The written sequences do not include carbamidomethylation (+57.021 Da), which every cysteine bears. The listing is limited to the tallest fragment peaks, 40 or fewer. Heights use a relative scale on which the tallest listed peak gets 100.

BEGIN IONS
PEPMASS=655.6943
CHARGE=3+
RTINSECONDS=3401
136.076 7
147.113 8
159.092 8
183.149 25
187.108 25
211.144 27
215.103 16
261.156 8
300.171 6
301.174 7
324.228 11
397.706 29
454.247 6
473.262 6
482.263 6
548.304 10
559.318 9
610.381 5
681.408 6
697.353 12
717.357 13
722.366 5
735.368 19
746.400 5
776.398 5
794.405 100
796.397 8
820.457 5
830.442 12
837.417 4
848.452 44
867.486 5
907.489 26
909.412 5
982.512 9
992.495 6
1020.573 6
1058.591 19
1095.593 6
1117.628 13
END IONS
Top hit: KFTDVGSIPILPSQSFTK (0.90)
Modified residues: none
Formula: C91H145N21O27
Theoretical neutral mass: 1964.0619 Da
Share of listed intensity explained: 79%
Bonds covered: 8 of 17
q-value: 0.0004
From protein: glutamate dehydrogenase [NAD(P)(+)] (PSYICH_LOCUS13718, A0A9P0D849)
Location: 474-491
Protein's organism: Psylliodes chrysocephalus
Neutral mass: 1964.061 Da
Order taken from the database: K1-S7, S13-Q14, S15-T17
Labelled peaks: 794.41 = y7, 848.45 = b8, 397.71 = y7 2+, 211.14 = IP internal, 907.49 = y8, 187.11 = DV-CO internal, 183.15 = IP-CO internal, 1058.59 = b10, 735.37 = b7, 215.10 = DV internal, 1117.63 = y10, 717.36 = b7-H2O, 697.35 = y6, 830.44 = b8-H2O, 324.23 = IPI internal, 559.32 = y10 2+, 147.11 = y1, 454.25 = y8 2+, 482.26 = y4, 1020.57 = y9, 820.46 = a8, 776.40 = y7-H2O

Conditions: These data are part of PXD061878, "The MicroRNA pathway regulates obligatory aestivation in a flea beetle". The sample derives from Psylliodes chrysocephalus. Experimental condition: material: whole body, adult females (pool of 4). The proteins had been digested by trypsin. Instrument = Q Exactive; fragmentation = HCD.